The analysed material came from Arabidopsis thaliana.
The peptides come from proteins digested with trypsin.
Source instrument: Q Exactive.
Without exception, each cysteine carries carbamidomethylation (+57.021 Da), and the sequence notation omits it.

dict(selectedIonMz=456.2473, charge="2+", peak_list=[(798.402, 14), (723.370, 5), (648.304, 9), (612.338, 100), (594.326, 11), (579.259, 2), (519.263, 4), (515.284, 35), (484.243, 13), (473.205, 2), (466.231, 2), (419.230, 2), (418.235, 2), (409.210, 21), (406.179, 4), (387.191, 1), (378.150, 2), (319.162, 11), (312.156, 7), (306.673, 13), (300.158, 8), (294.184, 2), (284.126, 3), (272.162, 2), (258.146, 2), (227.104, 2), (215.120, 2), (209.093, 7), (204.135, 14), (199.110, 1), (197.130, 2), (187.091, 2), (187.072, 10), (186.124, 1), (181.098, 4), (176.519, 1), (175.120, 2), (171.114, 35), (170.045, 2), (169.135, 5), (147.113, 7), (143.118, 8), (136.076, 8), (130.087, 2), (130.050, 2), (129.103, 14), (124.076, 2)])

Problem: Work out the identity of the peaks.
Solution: 129.103 y1-H2O+, 130.087 y1-NH3+, 143.118 a2+, 147.113 y1+, 169.135 int. PV-CO, 171.114 b2+, 186.124 y2-H2O+, 187.072 int. GE, 197.130 int. PV, 199.110 int. EP-CO, 204.135 y2+, 209.093 int. EP-H2O, 227.104 int. EP, 258.146 y5++, 272.162 a3+, 284.126 int. GEP, 294.184 int. PPV, 300.158 b3+, 306.673 y6++, 312.156 int. PVD, 319.162 y3+, 409.210 int. PPVD, 418.235 y4+, 466.231 int. PPVDG, 515.284 y5+, 594.326 y6-H2O+, 612.338 y6+, 723.370 y7-H2O+, 798.402 y8+

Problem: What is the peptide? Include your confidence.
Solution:
1. LGEPPVDGK | very strong

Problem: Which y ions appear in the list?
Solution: y1, y2, y3, y4, y5, y6 and y8.

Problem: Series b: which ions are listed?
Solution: b2 and b3.